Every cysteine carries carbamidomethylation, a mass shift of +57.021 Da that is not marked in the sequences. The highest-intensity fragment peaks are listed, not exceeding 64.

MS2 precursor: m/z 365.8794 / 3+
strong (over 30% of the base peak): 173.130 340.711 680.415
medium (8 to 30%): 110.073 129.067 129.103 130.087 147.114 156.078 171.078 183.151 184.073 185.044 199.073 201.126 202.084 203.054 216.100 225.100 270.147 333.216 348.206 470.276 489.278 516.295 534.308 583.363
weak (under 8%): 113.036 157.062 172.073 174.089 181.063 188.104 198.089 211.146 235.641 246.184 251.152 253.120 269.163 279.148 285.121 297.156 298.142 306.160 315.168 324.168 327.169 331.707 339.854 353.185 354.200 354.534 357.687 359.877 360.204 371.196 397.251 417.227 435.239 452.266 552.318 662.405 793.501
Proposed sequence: TNSLPLHSVK (almost certain)
Modifications: none; Monoisotopic mass: 1094.6084 Da; Precursor mass error: +7.3 ppm; Bond coverage: 8 of 9; Protein: ATP-binding cassette sub-family B member 5 (ABCB5, Q2M3G0); Species: Homo sapiens; Precursor neutral mass: 1094.616 Da
What each peak is:
- y1 +K, 147.114
- y2 +V, 246.184
- y3 +S, 333.216
- y4 +H, 470.276
- y4(2+), 235.641
- y5 +L, 583.363
- y6 +P, 680.415
- y6(2+), 340.711
- y7 +L, 793.501
- y7(2+), 397.251
- b2 +TN, 216.100
- y1-H2O, 129.103
- y1-NH3, 130.087
- y4-H2O, 452.266
- y6-H2O, 662.405
- y6-H2O(2+), 331.707
- y9-NH3(2+), 489.278
- b2-H2O, 198.089
- b2-NH3, 199.073
- b3-H2O, 285.121
- a2, 188.104
- precursor-H2O(3+), 359.877
- precursor-NH3(3+), 360.204
- SL-CO internal, 173.130
- NS-CO internal, 174.089
- LP-CO internal, 183.151
- NS-H2O internal, 184.073
- SL internal, 201.126
- NS internal, 202.084
- LP internal, 211.146
- HS internal, 225.100
- LH internal, 251.152
- NSL-H2O internal, 297.156
- HSV-H2O internal, 306.160
- NSL internal, 315.168
- HSV internal, 324.168
- PLH internal, 348.206
- PLHS internal, 435.239
- PLHSV internal, 534.308
- Imm-H, 110.073

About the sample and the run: Sample: Homo sapiens. enzyme=trypsin. Fragmentation was carried out by HCD.